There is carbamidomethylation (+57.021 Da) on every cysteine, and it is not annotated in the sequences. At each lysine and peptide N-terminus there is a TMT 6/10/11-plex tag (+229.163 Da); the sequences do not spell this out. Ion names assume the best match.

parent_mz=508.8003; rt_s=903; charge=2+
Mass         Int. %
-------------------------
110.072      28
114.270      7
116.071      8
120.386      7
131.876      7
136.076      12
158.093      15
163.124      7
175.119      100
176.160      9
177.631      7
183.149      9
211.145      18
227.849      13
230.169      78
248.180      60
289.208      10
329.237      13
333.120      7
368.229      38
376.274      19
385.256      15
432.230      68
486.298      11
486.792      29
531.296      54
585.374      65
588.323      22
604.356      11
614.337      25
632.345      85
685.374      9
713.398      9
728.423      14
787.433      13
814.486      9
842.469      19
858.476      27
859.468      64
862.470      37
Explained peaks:
175.119  y1
385.256  y3
486.298  y4
585.374  y5
432.230  b2
531.296  b3
632.345  b4
842.469  b6
158.093  y1-NH3
368.229  y3-NH3
614.337  b4-H2O
289.208  a1
814.486  a6
183.149  internal PL-CO
211.145  internal PL
230.169  tag ion
Peptide: SDVTPLR [highly likely]
Molecular formula: C41[13C]4H78N11[15N]O14; Theoretical neutral mass: 1015.5865 Da; Precursor mass error: -0.4 ppm; Share of listed intensity explained: 58%; Cleavages seen: 4 of 6; From protein: 72 kDa type IV collagenase (MMP2, P08253); Residues: 152-158; Cleavage: one end was not made by the enzyme

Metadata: The sample originates from Homo sapiens. The sample: material: vitreous humor. The sample was digested using trypsin. The peptide ions were fragmented by HCD; the mass spectrometer was Orbitrap Exploris 480.